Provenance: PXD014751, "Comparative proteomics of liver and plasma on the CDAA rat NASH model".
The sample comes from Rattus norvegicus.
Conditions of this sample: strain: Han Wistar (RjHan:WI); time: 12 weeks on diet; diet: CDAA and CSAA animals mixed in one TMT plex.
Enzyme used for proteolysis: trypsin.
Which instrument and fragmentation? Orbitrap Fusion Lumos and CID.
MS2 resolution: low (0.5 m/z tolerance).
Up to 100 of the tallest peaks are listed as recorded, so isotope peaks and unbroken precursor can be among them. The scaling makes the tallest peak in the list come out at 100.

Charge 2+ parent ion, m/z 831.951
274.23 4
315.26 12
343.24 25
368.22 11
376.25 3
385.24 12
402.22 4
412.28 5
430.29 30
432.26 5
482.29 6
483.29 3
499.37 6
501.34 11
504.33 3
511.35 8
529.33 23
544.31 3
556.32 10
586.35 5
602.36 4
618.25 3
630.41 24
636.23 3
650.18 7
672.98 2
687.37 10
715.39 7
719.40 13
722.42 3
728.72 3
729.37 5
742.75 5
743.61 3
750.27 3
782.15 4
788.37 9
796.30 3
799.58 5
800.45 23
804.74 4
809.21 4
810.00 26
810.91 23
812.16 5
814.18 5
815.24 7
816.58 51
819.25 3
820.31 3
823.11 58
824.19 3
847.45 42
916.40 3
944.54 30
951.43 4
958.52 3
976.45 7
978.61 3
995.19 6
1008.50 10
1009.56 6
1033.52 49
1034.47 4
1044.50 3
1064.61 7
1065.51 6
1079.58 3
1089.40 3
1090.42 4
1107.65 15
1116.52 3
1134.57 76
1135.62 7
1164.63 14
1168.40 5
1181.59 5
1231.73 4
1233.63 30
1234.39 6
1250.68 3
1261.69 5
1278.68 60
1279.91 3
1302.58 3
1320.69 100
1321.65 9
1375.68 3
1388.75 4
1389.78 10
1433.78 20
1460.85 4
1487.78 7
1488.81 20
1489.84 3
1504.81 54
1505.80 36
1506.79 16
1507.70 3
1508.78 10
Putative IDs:
1. [+229.1629]-LSVTGEQYGNPIR [99%]
Formula: C70[13C]4H120N19[15N]O23 | Matched intensity: 65% | Cleavages seen: 12 of 12 | Protein: Stromal cell-derived factor 2-like 1 (Sdf2l1, D4A9Y0) | Position in protein: 170-182 | Protein's organism: Rattus norvegicus | Specificity: one end was not made by the enzyme
Ions assigned:
a1: 315.26
b1: 343.24
y3-NH3: 368.22
y3: 385.24
a2: 402.22
b2-H2O: 412.28
b2: 430.29
y4-NH3: 482.29
y4: 499.37
a3: 501.34
b3-H2O: 511.35
b3: 529.33
y5: 556.32
a4: 602.36
b4: 630.41
b5: 687.37
y6: 719.40
b6: 816.58
p-H2O 2+: 823.11
y7: 847.45
b7: 944.54
y8-H2O: 958.52
y8: 976.45
y9: 1033.52
y9 M+1: 1034.47
a8: 1079.58
b8: 1107.65
y10-H2O: 1116.52
y10: 1134.57
y10 M+1: 1135.62
b9: 1164.63
y11: 1233.63
a10: 1250.68
b10-NH3: 1261.69
b10: 1278.68
y12-H2O: 1302.58
y12: 1320.69
y12 M+1: 1321.65
b11: 1375.68
a12: 1460.85
b12: 1488.81
b12 M+1: 1489.84